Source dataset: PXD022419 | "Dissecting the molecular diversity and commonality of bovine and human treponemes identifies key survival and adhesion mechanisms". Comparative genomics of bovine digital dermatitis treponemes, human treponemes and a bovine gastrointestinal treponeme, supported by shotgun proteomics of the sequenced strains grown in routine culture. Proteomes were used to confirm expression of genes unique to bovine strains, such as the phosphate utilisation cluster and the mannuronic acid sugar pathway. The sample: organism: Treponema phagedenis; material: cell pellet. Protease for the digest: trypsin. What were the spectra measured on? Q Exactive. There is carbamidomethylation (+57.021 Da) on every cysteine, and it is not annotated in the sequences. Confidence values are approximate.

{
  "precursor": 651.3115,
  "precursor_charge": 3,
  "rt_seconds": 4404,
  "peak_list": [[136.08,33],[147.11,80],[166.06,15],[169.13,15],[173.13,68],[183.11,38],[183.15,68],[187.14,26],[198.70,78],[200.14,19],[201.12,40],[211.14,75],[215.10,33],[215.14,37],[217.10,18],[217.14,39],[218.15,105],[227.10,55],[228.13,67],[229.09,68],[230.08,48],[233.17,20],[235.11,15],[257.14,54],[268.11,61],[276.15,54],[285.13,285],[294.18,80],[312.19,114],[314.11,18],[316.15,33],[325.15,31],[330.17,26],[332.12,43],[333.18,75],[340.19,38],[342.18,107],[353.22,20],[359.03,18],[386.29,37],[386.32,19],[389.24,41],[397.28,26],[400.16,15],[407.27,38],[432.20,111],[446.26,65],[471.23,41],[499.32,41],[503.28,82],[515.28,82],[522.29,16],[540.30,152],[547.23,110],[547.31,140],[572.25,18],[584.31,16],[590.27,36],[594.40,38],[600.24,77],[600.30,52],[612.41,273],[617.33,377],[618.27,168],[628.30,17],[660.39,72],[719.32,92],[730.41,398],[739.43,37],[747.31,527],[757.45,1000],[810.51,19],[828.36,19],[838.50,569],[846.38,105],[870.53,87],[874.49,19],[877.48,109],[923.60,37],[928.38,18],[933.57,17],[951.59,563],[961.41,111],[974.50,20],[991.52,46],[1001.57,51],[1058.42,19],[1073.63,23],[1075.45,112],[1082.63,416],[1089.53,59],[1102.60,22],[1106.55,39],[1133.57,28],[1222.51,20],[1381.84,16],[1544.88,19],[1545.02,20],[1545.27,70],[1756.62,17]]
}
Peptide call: FHFDAEVDNFLNNLEK
Probability correct: 99%
Modifications: none | Elemental formula: C89H126N22O28 | Calculated mass: 1950.9112 Da | Cleavages seen: 14 of 15 | Measured neutral mass: 1950.913 Da
What each peak is: b6+ = 747.31, y6+ = 730.41, y5+ = 617.33, b2+ = 285.13, b5+ = 618.27, b9+ = 1075.45, b3+ = 432.20, b8+ = 961.41, b4+ = 547.23, y7+ = 877.48, internal LNN = 342.18, b7+ = 846.38, a6+ = 719.32, y4+ = 503.28, y1+ = 147.11, y9-NH3+ = 1089.53, a2+ = 257.14, y2+ = 276.15, y5-NH3+ = 600.30, y8+ = 991.52, y3+ = 389.24, y9+ = 1106.55, a5+ = 590.27, b10+ = 1222.51, y8-NH3+ = 974.50, b9-NH3+ = 1058.42, b7-H2O+ = 828.36, internal HFD = 400.16